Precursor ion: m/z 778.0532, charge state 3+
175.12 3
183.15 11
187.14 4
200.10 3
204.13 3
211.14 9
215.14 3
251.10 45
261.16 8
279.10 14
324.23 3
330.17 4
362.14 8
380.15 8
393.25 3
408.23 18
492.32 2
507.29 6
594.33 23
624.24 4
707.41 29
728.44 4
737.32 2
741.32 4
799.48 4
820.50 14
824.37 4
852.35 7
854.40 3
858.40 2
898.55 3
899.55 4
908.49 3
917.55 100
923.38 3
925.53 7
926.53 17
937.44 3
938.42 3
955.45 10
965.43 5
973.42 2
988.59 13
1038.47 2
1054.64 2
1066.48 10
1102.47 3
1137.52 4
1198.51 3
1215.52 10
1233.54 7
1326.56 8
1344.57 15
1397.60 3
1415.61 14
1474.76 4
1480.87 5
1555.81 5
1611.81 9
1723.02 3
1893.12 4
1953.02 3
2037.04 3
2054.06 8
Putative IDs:
#1 DYTLDIHDEGGQAPLLSVFGGK - 0.99
Modified residues: none | Precursor mass error: -0.2 ppm | Intensity explained: 73% | Backbone bonds with an ion: 15 of 21 | From protein: Glycerol-3-phosphate dehydrogenase (glpD, A0A7H8UC16) | Protein positions: 333-354 | Taxon: Enterobacter cloacae | Measured neutral mass: 2331.138 Da | Stretches of unproven order: D1-Y2, L4-I6, G10-Q12, G21-K22
Assignments:
175.12 3 n/a
183.15 11 PL-CO internal
187.14 4 TL-CO internal
200.10 3 QA internal
204.13 3 y(2)
211.14 9 PL internal
215.14 3 TL internal
251.10 45 a(2)
261.16 8 y(3)
279.10 14 b(2)
324.23 3 PLL internal
330.17 4 TLD internal
362.14 8 b(3)-H2O
380.15 8 b(3)
393.25 3 n/a
408.23 18 y(4)
492.32 2 n/a
507.29 6 y(5)
594.33 23 y(6)
624.24 4 n/a
707.41 29 y(7)
728.44 4 n/a
737.32 2 n/a
741.32 4 n/a
799.48 4 n/a
820.50 14 y(8)
824.37 4 n/a
852.35 7 n/a
854.40 3 n/a
858.40 2 b(7)
898.55 3 n/a
899.55 4 n/a
908.49 3 n/a
917.55 100 y(9)
923.38 3 n/a
925.53 7 n/a
926.53 17 n/a
937.44 3 n/a
938.42 3 n/a
955.45 10 n/a
965.43 5 n/a
973.42 2 b(8)
988.59 13 y(10)
1038.47 2 n/a
1054.64 2 n/a
1066.48 10 n/a
1102.47 3 b(9)
1137.52 4 n/a
1198.51 3 b(11)-H2O
1215.52 10 n/a
1233.54 7 n/a
1326.56 8 b(12)-H2O
1344.57 15 b(12)
1397.60 3 b(13)-H2O
1415.61 14 b(13)
1474.76 4 y(15)
1480.87 5 n/a
1555.81 5 n/a
1611.81 9 y(16)
1723.02 3 n/a
1893.12 4 n/a
1953.02 3 y(19)
2037.04 3 y(20)-NH3
2054.06 8 y(20)

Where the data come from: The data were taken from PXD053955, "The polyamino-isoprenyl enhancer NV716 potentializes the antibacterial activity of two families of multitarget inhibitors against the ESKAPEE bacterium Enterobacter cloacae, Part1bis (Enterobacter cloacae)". Source organism: Enterobacter cloacae. Experimental condition: strain: ATCC 23355; material: cell lysate; extract: streptavidin enrichment of click-labelled proteins. Protease: trypsin. Tandem mass spectra were obtained on Q Exactive Plus. Fragment m/z values are singly charged equivalents where a charge could be assigned, and as recorded otherwise.